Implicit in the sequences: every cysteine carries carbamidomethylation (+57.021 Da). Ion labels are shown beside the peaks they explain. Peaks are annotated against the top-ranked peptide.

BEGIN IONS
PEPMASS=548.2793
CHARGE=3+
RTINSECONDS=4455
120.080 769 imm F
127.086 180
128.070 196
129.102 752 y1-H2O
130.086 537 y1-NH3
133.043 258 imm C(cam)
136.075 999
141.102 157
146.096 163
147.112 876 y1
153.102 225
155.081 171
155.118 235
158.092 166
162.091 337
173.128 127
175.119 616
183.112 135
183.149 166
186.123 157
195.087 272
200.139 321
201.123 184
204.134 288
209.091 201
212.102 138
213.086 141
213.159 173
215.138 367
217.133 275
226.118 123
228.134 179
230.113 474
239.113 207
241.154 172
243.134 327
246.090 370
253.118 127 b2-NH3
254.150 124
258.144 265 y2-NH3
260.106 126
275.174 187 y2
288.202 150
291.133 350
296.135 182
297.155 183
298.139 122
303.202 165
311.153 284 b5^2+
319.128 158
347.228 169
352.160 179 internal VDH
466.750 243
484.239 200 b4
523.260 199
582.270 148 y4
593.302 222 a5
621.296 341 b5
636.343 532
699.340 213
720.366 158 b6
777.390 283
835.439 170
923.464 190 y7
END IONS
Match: (+26)-DKVDHVIEVCFQK
Chance of being right: 85%
Theoretical neutral mass: 1641.8185 Da; Precursor error: -1.5 ppm; Explained intensity: 32%; Taxon: Homo sapiens; Neutral mass: 1641.816 Da; Order not fixed by the main ion series: D1-D4, I7-V9, C10-F11

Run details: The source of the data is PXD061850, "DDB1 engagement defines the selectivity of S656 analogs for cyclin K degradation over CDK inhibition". The sample comes from Homo sapiens. Sample details: strain: OCI-AML5; material: cells. Protein digestion was performed with trypsin. The fragmentation method was HCD, and the measurements were made on Q Exactive HF.